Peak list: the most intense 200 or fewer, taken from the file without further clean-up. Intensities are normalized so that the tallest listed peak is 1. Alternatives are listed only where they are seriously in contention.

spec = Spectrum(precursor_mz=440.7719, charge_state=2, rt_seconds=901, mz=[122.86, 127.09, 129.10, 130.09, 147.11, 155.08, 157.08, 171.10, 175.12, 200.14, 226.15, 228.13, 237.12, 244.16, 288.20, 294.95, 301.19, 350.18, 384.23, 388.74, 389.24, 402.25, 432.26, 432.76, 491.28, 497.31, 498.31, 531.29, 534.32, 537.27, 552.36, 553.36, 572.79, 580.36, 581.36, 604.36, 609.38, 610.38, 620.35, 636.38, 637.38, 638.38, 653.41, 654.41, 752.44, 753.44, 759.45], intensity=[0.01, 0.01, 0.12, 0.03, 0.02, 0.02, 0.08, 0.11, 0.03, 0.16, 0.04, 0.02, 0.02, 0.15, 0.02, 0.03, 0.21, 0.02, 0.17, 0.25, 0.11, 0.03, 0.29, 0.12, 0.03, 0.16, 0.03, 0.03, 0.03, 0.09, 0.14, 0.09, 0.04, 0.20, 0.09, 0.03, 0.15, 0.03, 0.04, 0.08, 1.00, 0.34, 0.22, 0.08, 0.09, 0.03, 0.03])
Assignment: NLRPVGPK, high, 99%
Mods: none; Elemental formula: C39H69N13O10; Monoisotopic mass: 879.5290 Da; Mass error: +0.2 ppm; Cleavages seen: 5 of 7; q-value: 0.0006; Organism: Spironucleus salmonicida; Observed mass: 879.529 Da; Stretches of unproven order: N1-L2, P4-V5
Fragment matches:
637.38 b6
638.38 b6 M+1
432.26 precursor-17(2+)
653.41 y6
301.19 y3
580.36 b5
384.23 b3
200.14 a2
497.31 y5
244.16 y2
609.38 a6
552.36 a5
432.76 precursor-17(2+) M+1
129.10 y1-18
581.36 b5 M+1
553.36 a5 M+1
636.38 y6-17
654.41 y6 M+1
226.15 y2-18
620.35 b6-17
610.38 a6 M+1
498.31 y5 M+1
130.09 y1-17
228.13 b2
147.11 y1
155.08 internal GP
127.09 internal GP-28

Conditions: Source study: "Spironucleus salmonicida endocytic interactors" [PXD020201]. Species of origin: Spironucleus salmonicida. The study looks at the endocytic system of Giardia lamblia and related metamonads, including clathrin heavy chain (CHC) and light chain across lineages. For Spironucleus salmonicida, HA-tagged CHC interactors were identified by native (non-cross-linked) co-immunoprecipitation, with co-IPs from non-transgenic wild-type parasites as controls. Sample details: extract: native anti-HA co-immunoprecipitation eluate. Enzymatic digestion was performed using trypsin. What were the spectra measured on? Orbitrap Fusion Lumos.